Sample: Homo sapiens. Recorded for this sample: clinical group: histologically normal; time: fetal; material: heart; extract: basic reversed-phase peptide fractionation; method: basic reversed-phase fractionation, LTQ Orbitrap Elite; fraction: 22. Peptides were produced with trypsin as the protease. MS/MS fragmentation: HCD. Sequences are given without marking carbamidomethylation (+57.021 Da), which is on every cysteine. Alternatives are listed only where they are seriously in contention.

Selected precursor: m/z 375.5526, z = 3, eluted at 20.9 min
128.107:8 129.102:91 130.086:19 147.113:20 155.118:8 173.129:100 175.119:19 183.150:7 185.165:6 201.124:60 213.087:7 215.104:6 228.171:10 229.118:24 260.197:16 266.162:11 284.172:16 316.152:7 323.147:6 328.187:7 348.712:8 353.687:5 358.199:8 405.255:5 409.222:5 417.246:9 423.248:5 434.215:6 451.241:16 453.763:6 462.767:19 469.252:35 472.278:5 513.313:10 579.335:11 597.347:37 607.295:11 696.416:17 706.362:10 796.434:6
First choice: TVDLVKGQHK
Probability: 0.99
Other candidates: none close
PTMs: none | Calculated mass: 1123.6350 Da | Cleavages seen: 7 of 9 | Neutral mass: 1123.636 Da
Ion assignments: 129.102 -> y1-H2O, 130.086 -> y1-NH3, 147.113 -> y1, 173.129 -> a2, 201.124 -> b2, 215.104 -> internal VD, 228.171 -> internal VK, 229.118 -> internal DL, 266.162 -> y2-H2O, 284.172 -> y2, 316.152 -> b3, 323.147 -> internal GQH, 328.187 -> internal VDL, 348.712 -> y6++, 405.255 -> y7++, 451.241 -> y4-H2O, 453.763 -> y8-H2O++, 462.767 -> y8++, 469.252 -> y4, 597.347 -> y5, 696.416 -> y6